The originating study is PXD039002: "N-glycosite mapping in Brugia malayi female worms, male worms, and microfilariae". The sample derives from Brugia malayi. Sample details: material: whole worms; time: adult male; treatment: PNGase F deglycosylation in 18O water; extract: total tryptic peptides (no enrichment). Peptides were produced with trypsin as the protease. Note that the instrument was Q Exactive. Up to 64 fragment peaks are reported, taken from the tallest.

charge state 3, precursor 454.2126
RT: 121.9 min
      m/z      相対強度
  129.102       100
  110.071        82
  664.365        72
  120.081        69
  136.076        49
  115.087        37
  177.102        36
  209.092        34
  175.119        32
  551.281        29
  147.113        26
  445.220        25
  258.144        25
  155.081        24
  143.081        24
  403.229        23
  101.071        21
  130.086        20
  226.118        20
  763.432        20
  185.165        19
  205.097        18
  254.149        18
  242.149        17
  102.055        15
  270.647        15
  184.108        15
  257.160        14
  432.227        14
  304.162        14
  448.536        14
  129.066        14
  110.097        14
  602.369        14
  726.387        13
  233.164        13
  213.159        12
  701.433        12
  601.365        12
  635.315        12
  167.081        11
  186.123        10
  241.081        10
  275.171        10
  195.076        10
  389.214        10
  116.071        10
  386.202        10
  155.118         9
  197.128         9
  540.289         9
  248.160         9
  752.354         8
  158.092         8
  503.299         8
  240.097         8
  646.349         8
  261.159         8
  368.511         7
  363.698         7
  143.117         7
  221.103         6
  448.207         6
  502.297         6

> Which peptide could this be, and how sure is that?
(-17.03)-QEQEHSVHVER
Match probability: 99%
Runners-up: -

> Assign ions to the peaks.
175.119 -> y1; 304.162 -> y2; 403.229 -> y3; 540.289 -> y4; 270.647 -> y4++; 726.387 -> y6; 363.698 -> y6++; 432.227 -> y7++; 241.081 -> b2; 158.092 -> y1-NH3; 386.202 -> y3-NH3; 448.207 -> p-H2O+++; 448.536 -> p-NH3+++; 101.071 -> imm(Q); 102.055 -> imm(E); 110.071 -> imm(H)
Looks chimeric with: AAVLFEQK (2+, m/z 453.26): 143.081 -> b2; 147.113 -> y1; 242.149 -> b3; 275.171 -> y2; 551.281 -> y4; 664.365 -> y5; 763.432 -> y6